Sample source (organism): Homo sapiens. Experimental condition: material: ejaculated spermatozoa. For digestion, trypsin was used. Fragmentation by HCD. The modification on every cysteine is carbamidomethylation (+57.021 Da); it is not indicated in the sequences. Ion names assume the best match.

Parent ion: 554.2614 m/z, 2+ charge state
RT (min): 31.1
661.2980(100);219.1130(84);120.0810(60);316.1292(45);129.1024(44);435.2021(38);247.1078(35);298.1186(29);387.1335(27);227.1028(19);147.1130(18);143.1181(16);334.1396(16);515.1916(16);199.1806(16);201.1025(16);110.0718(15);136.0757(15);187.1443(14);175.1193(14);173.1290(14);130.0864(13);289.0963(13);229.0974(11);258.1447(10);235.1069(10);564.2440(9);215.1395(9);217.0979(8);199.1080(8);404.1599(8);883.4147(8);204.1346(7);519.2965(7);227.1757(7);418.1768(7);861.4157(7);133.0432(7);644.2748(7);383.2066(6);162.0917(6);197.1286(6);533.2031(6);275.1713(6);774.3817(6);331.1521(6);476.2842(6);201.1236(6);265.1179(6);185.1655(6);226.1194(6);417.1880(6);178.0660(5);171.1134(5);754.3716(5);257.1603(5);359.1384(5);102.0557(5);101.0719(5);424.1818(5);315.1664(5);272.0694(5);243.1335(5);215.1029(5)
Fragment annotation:
101.0719: imm Q
102.0557: imm E
120.0810: imm F
129.1024: y1-H2O
130.0864: y1-NH3
133.0432: imm C(cam)
147.1130: y1
173.1290: int(SI-CO)
199.1080: int(PE-CO)
201.1236: int(SI)
217.0979: int(FS-H2O)
219.1130: a2
227.1028: int(PE)
229.0974: b2-H2O
235.1069: int(FS)
247.1078: b2
257.1603: y2-H2O
258.1447: y2-NH3
275.1713: y2
289.0963: int(CQ)
316.1292: b3-H2O
331.1521: y5²⁺
334.1396: b3
387.1335: int(PEC)
418.1768: y3-NH3
435.2021: y3
515.1916: int(PECQ)
564.2440: y4
644.2748: y5-NH3
661.2980: y5
774.3817: y6
861.4157: y7
Peptide matches:
  [+42.0106]-GFSIPECQK - very strong
Mods: acetylation on the N-terminus
Theoretical neutral mass: 1106.5066 Da
Precursor mass error: +1.4 ppm
Share of listed intensity explained: 70%
Cleavages seen: 7 of 8
From protein: Citrate synthase, mitochondrial (CS, O75390)
Residues: 95-103
Species: Homo sapiens
Order not fixed by the main ion series: G1-F2